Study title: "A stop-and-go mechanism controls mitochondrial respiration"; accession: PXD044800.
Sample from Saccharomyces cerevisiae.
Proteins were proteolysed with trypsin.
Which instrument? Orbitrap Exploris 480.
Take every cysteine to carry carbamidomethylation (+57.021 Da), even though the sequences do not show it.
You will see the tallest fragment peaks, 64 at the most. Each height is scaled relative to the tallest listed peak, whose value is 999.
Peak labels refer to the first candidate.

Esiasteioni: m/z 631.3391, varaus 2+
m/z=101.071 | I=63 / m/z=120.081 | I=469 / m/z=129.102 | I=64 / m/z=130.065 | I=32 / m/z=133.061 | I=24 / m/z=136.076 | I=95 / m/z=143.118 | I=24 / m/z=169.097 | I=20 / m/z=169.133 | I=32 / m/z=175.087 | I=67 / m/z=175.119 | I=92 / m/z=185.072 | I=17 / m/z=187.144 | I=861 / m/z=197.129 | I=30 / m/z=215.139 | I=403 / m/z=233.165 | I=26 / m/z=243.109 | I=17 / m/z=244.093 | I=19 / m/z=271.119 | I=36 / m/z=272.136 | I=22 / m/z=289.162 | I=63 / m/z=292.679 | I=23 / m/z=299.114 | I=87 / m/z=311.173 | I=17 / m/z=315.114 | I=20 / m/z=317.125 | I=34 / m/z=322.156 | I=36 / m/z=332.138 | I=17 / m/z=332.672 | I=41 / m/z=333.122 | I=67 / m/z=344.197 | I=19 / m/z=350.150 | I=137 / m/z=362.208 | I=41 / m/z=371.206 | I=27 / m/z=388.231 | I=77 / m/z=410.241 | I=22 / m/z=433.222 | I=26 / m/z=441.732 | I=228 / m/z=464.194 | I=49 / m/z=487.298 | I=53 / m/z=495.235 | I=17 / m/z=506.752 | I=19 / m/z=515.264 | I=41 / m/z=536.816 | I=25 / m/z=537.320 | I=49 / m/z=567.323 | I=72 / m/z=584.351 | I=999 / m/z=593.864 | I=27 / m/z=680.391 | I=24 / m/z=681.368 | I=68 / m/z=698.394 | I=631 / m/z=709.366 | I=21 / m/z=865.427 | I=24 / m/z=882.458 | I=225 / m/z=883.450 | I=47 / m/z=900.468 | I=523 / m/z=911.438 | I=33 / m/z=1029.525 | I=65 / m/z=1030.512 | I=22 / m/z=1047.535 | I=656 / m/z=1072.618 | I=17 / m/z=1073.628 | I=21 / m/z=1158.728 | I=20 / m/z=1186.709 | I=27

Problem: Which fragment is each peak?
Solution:
- y1, 175.119
- y2, 289.162
- y3, 388.231
- y4, 487.298
- y5, 584.351
- y5^2, 292.679
- y6, 698.394
- y7, 900.468
- y8, 1047.535
- b2, 215.139
- b3, 362.208
- y2-NH3, 272.136
- y3-NH3, 371.206
- y5-NH3, 567.323
- y6-NH3, 681.368
- y7-NH3, 883.450
- y8-NH3, 1030.512
- b2-H2O, 197.129
- b3-H2O, 344.197
- a2, 187.144
- internal-NPV, 311.173
- internal-W(ox)N, 317.125
- internal-FW(ox)-CO, 322.156
- internal-FW(ox), 350.150
- internal-NPVV, 410.241
- internal-FW(ox)N, 464.194
- immonium F, 120.081

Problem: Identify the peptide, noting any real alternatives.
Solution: TLFW(ox)NPVVNR (good)

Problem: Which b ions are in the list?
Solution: b2 and b3.